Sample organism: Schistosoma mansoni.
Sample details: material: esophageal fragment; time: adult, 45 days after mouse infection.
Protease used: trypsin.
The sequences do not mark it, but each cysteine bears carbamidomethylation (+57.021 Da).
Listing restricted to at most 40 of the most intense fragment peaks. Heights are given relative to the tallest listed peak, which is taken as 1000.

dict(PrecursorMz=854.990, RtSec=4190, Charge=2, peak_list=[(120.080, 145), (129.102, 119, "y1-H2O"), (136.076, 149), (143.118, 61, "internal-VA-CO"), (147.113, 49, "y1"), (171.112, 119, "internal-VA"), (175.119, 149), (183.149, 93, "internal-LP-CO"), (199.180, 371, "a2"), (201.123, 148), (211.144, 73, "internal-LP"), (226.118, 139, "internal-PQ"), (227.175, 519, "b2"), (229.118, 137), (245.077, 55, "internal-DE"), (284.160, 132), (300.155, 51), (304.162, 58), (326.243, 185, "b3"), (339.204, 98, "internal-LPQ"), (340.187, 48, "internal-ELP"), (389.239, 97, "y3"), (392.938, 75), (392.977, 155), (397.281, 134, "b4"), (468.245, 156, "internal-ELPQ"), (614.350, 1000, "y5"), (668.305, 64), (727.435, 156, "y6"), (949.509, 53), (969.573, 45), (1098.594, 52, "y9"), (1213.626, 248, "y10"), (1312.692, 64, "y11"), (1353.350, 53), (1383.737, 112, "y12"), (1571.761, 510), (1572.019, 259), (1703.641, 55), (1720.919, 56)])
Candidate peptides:
  LIVAVDELELPQLEK - confident
Chemical formula: C78H133N17O25
Calculated mass: 1707.9659 Da
Explained intensity: 63%
Cleavages seen: 9 of 14
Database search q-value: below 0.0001
Protein match: L-2-hydroxyglutarate dehydrogenase, mitochondrial (G4LWL6)
Position in protein: 115-129
Species: Schistosoma mansoni